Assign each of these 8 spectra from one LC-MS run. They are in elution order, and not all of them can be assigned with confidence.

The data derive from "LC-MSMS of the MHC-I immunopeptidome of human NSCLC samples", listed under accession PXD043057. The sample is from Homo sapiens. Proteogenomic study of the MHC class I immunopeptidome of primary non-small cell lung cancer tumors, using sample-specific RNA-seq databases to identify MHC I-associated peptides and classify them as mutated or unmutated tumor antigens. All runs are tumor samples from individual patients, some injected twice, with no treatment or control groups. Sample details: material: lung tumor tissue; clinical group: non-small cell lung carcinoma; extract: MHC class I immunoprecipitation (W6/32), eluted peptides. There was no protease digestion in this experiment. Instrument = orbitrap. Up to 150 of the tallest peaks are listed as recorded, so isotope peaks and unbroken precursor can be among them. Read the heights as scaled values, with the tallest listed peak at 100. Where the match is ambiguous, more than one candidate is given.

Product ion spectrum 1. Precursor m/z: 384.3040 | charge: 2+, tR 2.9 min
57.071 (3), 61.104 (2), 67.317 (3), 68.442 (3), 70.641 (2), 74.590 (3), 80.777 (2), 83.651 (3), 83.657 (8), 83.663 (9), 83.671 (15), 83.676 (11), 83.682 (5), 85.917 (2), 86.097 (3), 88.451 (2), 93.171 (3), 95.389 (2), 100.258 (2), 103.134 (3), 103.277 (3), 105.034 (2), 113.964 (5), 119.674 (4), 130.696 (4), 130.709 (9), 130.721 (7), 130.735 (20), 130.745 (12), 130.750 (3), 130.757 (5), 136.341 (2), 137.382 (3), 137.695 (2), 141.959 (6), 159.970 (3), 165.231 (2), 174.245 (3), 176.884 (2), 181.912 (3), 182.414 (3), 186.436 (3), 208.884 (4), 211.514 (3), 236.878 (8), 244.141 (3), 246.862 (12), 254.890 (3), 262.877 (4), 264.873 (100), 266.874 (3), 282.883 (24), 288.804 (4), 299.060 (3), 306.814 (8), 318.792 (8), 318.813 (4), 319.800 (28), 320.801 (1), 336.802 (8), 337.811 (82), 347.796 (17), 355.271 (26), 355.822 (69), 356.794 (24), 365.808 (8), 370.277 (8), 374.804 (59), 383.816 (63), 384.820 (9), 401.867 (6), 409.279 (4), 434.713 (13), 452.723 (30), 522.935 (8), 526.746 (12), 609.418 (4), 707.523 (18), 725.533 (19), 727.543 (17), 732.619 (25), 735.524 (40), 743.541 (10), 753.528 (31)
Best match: no confident match

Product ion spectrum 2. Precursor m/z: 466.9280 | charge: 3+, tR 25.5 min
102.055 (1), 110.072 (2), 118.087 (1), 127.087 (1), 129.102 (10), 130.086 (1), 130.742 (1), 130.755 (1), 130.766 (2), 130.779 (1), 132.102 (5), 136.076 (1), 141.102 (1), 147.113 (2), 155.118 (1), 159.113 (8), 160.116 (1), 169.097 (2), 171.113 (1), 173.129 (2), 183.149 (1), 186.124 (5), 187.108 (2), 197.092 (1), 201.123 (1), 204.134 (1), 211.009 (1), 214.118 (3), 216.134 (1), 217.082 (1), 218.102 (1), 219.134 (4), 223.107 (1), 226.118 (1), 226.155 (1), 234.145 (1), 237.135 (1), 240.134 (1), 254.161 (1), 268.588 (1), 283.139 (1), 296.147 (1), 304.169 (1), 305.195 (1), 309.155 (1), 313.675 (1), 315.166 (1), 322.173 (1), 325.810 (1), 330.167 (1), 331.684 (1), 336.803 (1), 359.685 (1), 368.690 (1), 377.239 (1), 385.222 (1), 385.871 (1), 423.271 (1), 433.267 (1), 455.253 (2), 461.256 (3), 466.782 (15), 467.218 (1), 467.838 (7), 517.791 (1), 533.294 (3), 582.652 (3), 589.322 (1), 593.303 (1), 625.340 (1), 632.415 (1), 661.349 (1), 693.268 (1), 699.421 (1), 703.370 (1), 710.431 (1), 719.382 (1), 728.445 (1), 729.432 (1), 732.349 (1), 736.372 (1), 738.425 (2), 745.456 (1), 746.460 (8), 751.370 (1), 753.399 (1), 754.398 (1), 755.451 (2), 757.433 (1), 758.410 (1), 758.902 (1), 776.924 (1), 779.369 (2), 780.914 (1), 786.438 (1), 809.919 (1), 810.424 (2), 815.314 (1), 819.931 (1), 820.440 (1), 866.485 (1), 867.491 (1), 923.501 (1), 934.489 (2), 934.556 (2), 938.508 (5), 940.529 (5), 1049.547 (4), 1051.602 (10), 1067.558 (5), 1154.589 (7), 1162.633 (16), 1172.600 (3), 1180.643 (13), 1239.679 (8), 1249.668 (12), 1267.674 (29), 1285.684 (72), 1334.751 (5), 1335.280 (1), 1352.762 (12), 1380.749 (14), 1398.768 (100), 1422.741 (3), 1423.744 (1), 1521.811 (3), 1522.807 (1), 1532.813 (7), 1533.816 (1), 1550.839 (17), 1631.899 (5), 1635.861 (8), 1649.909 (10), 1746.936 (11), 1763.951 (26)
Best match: LPRKGGEQGKESL
Estimated confidence: 0.95
Explained peaks:
1398.768  precursor
1285.684  y12
1267.674  b12
1162.633  b11-H2O
1180.643  b11
1249.668  b12-H2O
1051.602  b10
1239.679  a12
132.102  y1
219.134  y2
533.294  y5
461.256  precursor-NH3^3
738.425  b7
201.123  y2-H2O
625.340  b12-H2O^2
710.431  a7
102.055  Imm-E
183.149  a2
866.485  b8
923.501  b9
517.791  b10-NH3^2
661.349  y6
315.166  int GKE
330.167  y3-H2O
322.173  y6-H2O^2
305.195  b6^2
867.491  b8 M+1

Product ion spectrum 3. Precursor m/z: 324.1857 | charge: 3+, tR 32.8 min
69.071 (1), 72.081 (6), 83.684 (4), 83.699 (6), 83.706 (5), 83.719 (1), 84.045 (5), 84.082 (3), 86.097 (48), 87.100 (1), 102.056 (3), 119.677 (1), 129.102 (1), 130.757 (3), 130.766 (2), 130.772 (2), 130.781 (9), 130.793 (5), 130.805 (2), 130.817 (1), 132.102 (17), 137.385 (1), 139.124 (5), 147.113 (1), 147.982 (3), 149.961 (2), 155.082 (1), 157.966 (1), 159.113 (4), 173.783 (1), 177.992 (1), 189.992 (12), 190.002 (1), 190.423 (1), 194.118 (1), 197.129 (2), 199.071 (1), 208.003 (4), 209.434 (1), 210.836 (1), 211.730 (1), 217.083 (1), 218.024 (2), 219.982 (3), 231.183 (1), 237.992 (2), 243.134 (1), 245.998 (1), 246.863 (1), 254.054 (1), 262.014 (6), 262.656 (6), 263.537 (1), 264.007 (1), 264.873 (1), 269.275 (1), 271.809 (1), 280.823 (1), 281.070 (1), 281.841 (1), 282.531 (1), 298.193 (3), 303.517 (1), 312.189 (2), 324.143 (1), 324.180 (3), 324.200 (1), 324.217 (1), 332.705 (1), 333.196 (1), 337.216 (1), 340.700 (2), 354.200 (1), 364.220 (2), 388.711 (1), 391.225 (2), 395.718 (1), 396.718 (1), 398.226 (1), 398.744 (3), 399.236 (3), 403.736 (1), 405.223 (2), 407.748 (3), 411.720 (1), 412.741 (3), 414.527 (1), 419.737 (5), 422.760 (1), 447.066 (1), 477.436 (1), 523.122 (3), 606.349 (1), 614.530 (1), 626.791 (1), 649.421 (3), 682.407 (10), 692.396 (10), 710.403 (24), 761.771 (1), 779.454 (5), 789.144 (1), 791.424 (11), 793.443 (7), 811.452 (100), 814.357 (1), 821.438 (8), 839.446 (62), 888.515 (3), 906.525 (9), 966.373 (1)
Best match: GPRGRVSEL
Estimated confidence: 0.85
Lower-ranked matches: something unlisted [0.15]
Explained peaks:
811.452  a8
839.446  b8
86.097  Imm-L/I
710.403  b7
132.102  y1
692.396  b7-H2O
682.407  a7
821.438  b8-H2O
262.656  b5^2
72.081  Imm-V
84.045  Imm-E-H2O
102.056  Imm-E
312.189  b6^2
606.349  b6-NH3
87.100  Imm-L/I M+1
155.082  b2
243.134  y2-H2O

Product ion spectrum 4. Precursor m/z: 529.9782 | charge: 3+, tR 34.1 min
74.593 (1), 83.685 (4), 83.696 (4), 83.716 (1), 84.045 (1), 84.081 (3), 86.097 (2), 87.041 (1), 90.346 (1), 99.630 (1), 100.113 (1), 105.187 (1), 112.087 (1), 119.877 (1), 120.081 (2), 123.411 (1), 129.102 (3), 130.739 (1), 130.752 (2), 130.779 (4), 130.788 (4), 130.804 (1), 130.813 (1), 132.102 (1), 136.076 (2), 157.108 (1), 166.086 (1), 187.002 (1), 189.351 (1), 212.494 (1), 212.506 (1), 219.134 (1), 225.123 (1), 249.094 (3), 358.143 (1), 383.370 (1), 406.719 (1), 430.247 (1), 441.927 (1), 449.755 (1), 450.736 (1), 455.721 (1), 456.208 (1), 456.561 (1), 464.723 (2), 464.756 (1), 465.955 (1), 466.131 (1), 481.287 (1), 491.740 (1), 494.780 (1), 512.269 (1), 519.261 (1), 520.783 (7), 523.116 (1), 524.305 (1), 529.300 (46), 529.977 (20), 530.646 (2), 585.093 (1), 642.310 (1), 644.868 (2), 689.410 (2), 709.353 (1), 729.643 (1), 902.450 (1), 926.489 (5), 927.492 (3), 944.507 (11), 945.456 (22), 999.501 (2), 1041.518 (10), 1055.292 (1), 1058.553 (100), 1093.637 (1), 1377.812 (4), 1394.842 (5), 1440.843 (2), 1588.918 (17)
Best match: unassigned

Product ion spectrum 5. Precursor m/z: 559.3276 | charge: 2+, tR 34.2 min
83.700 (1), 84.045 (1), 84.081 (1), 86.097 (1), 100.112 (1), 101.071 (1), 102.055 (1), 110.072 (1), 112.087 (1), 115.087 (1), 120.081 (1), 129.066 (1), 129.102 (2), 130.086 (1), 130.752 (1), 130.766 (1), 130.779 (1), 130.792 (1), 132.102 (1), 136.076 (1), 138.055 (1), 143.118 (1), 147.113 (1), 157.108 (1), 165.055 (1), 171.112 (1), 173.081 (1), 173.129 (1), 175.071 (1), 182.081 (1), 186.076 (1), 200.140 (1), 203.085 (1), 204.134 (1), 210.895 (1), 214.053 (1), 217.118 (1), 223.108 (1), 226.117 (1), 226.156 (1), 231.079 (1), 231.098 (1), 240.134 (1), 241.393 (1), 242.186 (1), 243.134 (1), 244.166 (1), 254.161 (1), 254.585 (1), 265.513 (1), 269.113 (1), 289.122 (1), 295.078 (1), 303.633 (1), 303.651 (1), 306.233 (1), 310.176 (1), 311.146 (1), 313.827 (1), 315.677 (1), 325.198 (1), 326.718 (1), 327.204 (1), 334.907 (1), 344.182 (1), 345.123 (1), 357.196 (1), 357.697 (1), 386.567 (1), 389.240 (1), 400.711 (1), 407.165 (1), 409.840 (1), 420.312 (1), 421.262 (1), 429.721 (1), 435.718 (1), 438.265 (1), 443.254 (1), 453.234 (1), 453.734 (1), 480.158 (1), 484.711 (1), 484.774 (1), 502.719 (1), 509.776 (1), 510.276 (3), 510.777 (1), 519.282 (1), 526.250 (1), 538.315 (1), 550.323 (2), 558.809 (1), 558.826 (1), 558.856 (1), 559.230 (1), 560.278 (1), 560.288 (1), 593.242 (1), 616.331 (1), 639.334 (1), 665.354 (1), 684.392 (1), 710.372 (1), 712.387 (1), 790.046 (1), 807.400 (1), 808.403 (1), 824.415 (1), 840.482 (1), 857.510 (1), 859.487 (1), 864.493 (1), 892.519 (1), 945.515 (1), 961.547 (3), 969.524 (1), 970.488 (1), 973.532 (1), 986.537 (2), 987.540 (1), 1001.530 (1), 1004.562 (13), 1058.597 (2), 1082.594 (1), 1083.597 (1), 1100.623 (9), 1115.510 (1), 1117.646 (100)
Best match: RPGYRVKEI
Estimated confidence: 0.90
Explained peaks:
1117.646  precursor
961.547  y8
986.537  b8
550.323  precursor-H2O^2
987.540  b8 M+1
84.081  Imm-K-NH3
857.510  b7
969.524  b8-NH3
136.076  Imm-Y
86.097  Imm-L/I
864.493  y7
112.087  Imm-R-NH3
254.161  b2
243.134  y2-H2O
102.055  Imm-E
712.387  b6-NH3
484.774  b8-H2O^2
132.102  y1
84.045  Imm-E-H2O
840.482  b7-NH3
315.677  b5^2
389.240  y3

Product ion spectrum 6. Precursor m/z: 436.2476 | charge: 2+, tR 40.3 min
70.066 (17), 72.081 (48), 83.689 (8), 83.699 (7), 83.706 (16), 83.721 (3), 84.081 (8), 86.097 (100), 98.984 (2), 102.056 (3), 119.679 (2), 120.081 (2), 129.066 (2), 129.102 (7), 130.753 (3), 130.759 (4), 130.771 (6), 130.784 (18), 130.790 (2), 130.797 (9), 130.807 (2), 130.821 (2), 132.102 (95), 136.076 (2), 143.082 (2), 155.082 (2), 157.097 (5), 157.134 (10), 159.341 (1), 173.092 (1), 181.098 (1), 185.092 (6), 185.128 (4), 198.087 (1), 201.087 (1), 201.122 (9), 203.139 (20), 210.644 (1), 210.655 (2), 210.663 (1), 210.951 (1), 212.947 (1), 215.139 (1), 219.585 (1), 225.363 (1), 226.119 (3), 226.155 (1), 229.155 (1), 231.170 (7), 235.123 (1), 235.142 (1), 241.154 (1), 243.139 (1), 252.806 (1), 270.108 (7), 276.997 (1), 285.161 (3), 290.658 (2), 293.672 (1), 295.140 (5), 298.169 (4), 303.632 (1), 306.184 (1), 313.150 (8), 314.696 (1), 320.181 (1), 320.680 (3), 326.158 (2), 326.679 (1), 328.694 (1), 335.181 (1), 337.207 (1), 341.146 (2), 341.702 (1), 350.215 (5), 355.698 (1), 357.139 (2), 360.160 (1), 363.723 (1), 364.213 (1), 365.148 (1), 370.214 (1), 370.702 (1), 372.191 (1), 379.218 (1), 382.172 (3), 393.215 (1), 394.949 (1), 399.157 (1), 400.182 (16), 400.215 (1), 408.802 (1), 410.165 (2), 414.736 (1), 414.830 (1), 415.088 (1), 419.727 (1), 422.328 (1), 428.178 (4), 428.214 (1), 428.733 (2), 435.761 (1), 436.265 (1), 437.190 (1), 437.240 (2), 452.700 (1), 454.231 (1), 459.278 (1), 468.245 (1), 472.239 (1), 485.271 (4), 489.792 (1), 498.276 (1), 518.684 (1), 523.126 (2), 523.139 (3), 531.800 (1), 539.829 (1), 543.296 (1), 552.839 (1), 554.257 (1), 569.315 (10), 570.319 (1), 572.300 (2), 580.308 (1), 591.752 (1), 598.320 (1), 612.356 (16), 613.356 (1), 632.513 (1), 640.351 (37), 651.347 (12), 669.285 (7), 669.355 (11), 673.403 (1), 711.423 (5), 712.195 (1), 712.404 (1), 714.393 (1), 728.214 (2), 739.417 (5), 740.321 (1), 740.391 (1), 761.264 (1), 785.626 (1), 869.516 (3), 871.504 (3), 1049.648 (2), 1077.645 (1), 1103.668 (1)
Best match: no reliable match
Several fragments fit a peptide of similar m/z: SPQSPGDAL/2 at m/z 436.21, with y1 132.102, b2 185.092, y2 203.139, b3 313.150, b4 400.182, y5 472.239, b6 554.257, b7 669.285, b8 740.321

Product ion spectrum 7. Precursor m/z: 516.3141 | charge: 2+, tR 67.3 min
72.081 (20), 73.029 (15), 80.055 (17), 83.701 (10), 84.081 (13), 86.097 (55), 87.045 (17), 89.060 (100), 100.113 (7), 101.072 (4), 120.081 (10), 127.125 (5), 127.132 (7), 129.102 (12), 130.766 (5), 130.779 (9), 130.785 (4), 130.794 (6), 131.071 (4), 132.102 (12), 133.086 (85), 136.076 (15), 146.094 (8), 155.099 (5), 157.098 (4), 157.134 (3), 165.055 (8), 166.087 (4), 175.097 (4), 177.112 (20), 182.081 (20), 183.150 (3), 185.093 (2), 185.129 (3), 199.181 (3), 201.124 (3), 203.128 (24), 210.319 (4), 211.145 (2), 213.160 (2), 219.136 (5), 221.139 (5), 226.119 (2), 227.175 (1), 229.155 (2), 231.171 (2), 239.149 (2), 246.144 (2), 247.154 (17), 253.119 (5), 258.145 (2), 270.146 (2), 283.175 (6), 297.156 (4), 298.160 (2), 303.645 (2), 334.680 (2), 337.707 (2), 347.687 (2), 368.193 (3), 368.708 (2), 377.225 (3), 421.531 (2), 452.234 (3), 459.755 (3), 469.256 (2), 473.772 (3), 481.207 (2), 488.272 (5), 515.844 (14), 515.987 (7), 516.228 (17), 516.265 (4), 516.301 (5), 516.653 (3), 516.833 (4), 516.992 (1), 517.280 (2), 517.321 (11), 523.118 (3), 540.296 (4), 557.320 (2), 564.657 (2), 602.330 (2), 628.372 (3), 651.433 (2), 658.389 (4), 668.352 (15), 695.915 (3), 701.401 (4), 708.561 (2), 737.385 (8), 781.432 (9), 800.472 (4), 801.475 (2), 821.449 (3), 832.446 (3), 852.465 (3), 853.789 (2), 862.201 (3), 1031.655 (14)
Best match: no confident match

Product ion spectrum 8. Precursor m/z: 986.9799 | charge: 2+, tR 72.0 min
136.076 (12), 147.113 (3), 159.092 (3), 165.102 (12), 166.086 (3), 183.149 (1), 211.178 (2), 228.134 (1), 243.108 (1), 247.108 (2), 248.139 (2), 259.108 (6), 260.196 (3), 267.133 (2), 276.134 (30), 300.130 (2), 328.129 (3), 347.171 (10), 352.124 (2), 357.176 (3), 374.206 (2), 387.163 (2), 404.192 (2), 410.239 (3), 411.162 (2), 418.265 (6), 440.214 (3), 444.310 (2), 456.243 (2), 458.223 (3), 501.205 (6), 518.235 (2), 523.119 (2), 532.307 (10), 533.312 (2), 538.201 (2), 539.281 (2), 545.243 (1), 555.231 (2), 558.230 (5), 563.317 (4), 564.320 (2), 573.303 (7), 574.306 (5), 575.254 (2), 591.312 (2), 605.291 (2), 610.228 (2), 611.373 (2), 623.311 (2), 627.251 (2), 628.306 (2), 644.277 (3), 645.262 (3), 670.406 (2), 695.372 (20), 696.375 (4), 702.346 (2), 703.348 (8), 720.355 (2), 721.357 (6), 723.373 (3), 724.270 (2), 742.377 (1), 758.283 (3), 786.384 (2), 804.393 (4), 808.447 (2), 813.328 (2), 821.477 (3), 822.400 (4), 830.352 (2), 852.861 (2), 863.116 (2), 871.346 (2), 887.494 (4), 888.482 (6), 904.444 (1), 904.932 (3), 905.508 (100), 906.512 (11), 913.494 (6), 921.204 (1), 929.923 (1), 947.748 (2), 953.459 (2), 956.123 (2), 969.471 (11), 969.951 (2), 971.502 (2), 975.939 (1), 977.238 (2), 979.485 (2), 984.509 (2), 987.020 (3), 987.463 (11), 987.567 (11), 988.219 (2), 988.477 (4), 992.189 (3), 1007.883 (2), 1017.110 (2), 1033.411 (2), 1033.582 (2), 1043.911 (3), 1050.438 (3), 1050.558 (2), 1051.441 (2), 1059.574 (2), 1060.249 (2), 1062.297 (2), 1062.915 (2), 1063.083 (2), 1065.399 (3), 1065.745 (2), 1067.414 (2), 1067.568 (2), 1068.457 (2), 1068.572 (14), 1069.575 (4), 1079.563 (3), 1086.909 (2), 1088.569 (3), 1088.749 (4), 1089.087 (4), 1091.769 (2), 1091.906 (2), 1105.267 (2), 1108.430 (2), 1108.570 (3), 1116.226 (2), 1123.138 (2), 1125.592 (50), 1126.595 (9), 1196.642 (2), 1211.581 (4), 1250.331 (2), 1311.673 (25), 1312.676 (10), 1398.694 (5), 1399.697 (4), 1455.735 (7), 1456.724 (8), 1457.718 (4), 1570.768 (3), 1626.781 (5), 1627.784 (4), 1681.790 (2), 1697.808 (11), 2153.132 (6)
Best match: no confident match